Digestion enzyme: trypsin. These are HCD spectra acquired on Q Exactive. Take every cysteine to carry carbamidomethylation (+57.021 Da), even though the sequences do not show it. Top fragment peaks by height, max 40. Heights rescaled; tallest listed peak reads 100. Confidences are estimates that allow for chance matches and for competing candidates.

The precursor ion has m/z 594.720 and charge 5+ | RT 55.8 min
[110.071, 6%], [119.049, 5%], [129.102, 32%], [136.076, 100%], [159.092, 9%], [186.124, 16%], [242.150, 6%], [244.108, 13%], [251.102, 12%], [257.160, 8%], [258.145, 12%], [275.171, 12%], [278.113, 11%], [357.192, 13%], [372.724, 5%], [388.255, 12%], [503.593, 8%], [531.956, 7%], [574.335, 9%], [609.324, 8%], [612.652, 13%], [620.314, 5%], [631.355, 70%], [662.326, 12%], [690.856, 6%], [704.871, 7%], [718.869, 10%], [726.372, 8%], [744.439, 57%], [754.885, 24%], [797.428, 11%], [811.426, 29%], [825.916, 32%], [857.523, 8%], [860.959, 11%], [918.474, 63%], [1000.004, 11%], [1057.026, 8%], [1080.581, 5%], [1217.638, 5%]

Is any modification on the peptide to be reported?
No.

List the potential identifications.
1) GKPEAHFSLIHYAGIVDYNIIGWLQK [very high, 99%]

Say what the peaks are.
immonium Y = 136.076 | y5 = 631.355 | b17^2 = 918.474 | y6 = 744.439 | y1-H2O = 129.102 | b15^2 = 811.426 | b14^2 = 754.885 | b2 = 186.124 | int IGW = 357.192 | b17^3 = 612.652 | int GW = 244.108 | y3 = 388.255 | y2 = 275.171 | y2-NH3 = 258.145 | int YN = 278.113 | b16^2 = 860.959 | b18^2 = 1000.004 | immonium W = 159.092 | y4 = 574.335 | y2-H2O = 257.160 | b13^2 = 726.372 | y7 = 857.523 | b11^2 = 609.324 | b19^2 = 1057.026 | b14^3 = 503.593 | int LQ = 242.150 | immonium H = 110.071 | b12^2 = 690.856 | b10 = 1080.581 | b11 = 1217.638 | y6^2 = 372.724 | b6 = 620.314

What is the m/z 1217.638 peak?
mz=1217.638; ion=b11; description=the first 11 residues (GKPEAHFSLIH), charge 1+

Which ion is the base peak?
m/z 136.076 is assigned as immonium Y, that is, the immonium ion of tyrosine.

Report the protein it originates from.
Myosin-7 (MYH7, P12883), residues 571 to 596.